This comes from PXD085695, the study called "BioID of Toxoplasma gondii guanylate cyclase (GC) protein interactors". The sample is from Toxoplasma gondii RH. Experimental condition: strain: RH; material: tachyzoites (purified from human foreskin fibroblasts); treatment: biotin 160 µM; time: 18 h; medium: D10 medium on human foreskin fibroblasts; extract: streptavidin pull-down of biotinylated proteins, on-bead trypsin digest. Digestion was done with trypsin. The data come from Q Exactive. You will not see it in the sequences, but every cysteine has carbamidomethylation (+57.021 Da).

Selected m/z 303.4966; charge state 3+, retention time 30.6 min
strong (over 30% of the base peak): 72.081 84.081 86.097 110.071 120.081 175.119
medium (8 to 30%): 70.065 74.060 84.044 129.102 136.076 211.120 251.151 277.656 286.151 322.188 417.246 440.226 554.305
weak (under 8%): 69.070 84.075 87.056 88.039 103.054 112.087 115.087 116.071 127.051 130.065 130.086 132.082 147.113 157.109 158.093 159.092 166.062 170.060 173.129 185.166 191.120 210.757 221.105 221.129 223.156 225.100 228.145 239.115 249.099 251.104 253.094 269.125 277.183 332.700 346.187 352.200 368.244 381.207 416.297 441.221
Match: SHRFFSK - 0.50
Neutral mass: 907.468 Da
What each peak is: y1^2+ at 74.060 | imm K-17 at 84.081 | imm H at 110.071 | imm R-17 at 112.087 | imm F at 120.081 | y1-18 at 129.102 | y1-17 at 130.086 | y1 at 147.113 | b2 at 225.100 | b3 at 381.207